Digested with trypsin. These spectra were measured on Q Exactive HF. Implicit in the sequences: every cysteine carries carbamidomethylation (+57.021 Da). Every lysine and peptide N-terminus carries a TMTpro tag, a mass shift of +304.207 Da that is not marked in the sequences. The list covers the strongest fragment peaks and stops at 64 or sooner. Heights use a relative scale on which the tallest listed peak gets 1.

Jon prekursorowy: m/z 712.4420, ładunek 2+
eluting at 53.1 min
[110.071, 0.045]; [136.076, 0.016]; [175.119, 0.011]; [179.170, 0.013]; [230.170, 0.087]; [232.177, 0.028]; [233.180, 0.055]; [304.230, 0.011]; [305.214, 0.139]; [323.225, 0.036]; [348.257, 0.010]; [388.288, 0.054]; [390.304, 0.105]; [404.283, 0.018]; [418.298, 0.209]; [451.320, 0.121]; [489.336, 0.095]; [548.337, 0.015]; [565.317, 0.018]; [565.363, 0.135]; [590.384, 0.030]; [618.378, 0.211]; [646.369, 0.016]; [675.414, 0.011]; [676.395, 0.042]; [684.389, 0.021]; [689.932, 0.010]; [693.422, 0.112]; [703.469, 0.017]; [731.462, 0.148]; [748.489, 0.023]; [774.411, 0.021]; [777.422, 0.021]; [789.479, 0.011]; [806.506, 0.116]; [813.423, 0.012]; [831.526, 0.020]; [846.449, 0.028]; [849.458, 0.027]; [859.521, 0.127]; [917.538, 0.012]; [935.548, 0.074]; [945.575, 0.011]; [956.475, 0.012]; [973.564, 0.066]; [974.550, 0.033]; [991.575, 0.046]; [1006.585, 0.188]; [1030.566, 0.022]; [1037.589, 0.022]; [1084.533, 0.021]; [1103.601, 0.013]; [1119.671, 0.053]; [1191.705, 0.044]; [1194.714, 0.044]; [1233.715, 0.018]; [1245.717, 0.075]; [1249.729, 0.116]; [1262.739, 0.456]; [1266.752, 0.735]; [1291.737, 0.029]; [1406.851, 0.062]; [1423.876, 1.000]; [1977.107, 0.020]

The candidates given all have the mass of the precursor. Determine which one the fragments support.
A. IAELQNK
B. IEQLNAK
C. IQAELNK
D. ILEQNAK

A, i.e. IAELQNK. Per candidate, the matched b and y ions number 12 for A, 4 for B, 6 for C and 4 for D.

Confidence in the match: secure, 99%
Annotated peaks:
m/z 305.21: cleaved tag
m/z 390.30: a1
m/z 418.30: b1
m/z 451.32: y1
m/z 489.34: b2
m/z 548.34: y2-NH3
m/z 565.36: y2
m/z 590.38: a3
m/z 618.38: b3
m/z 675.41: y3-H2O
m/z 676.40: y3-NH3
m/z 693.42: y3
m/z 703.47: a4
m/z 731.46: b4
m/z 789.48: y4-NH3
m/z 806.51: y4
m/z 831.53: a5
m/z 859.52: b5
m/z 917.54: y5-H2O
m/z 935.55: y5
m/z 945.58: a6
m/z 973.56: b6
m/z 1006.59: y6
m/z 1423.88: precursor